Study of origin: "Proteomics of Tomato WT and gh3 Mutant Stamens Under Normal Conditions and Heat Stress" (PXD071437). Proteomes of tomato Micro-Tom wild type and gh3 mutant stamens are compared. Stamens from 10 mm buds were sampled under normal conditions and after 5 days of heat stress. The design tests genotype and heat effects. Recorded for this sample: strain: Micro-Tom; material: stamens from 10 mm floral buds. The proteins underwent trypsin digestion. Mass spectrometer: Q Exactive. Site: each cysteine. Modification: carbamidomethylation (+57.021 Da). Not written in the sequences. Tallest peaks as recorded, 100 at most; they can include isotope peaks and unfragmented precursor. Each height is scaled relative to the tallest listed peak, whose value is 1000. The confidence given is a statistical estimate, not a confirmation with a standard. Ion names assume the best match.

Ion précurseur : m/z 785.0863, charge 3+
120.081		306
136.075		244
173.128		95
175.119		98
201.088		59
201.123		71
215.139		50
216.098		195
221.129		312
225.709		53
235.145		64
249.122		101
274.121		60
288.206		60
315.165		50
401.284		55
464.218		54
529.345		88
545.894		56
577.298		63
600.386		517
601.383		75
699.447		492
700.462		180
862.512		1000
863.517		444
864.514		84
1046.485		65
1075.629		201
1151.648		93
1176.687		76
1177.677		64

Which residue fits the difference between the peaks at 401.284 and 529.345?
The peaks are 128.061 apart, matching glutamine (Q) with residue mass 128.059.

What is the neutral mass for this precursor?
2352.237 Da [(m/z − 1.00728) × 3].

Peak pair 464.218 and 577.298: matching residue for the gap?
The difference is 113.080, which corresponds to leucine or isoleucine (L/I), residue mass 113.084.

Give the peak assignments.
y7 (862.512) | y5 (600.386) | y6 (699.447) | y7 13C (863.517) | a2 (221.129) | immonium F (120.081) | immonium Y (136.075) | y9 (1075.629) | int. SQ (216.098) | b2 (249.122) | y1 (175.119) | y4 (529.345) | y7 13C2 (864.514) | y10 (1176.687) | b10-H2O (1046.485) | b5 (577.298) | y2 (288.206) | int. AE (201.088) | y3 (401.284) | b4 (464.218) | int. LT (215.139) | int. TNV (315.165)

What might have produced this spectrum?
#1 TFSQIAEETGLTNVYVAQLLR (very strong)

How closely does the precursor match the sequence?
m/z calculated: 785.0848. Resulting error: +1.9 ppm.